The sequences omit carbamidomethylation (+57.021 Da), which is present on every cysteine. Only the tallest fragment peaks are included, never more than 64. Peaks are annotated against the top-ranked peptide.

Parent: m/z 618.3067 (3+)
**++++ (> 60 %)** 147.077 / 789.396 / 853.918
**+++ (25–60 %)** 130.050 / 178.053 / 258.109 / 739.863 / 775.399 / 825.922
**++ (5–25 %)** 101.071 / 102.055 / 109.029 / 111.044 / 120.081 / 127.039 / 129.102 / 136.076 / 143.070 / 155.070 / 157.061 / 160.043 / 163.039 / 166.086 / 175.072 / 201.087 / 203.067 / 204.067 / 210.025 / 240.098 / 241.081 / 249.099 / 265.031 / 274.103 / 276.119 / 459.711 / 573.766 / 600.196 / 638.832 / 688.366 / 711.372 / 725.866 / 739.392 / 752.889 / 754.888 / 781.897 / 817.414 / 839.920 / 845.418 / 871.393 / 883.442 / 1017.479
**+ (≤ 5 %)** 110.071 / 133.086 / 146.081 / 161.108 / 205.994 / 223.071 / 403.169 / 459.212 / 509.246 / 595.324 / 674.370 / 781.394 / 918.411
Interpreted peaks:
- y1 +Q, 147.077
- y2 +E, 276.119
- y12++, 711.372
- y13++ +S, 754.888
- y15++ +AA, 825.922
- y16++ +D, 883.442
- b2 +SD, 203.067
- b3 +A, 274.103
- b9, 871.393
- b14++, 739.863
- b15++ +V, 789.396
- b16++ +E, 853.918
- y1-NH3, 130.050
- y2-H2O, 258.109
- y14-H2O++, 781.394
- y14-NH3++, 781.897
- y15-NH3++, 817.414
- a2, 175.072
- immonium Q, 101.071
- immonium E, 102.055
Rank 1: SDAASPRGEPRAPWVEQ
ID confidence: 99%
Modified residues: none | Elemental formula: C79H121N25O27 | Theoretical neutral mass: 1851.8864 Da | Mass error: +6.4 ppm | Bond coverage: 9 of 16 | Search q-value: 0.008 | Precursor neutral mass: 1851.898 Da | Order not fixed by the main ion series: P6-E9, P10-W14

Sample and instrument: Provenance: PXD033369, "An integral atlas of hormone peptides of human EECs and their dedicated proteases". Sample: Homo sapiens. Sample conditions: genotype: CPE knockout. The samples were not digested with a protease. Acquired on Orbitrap Exploris 480.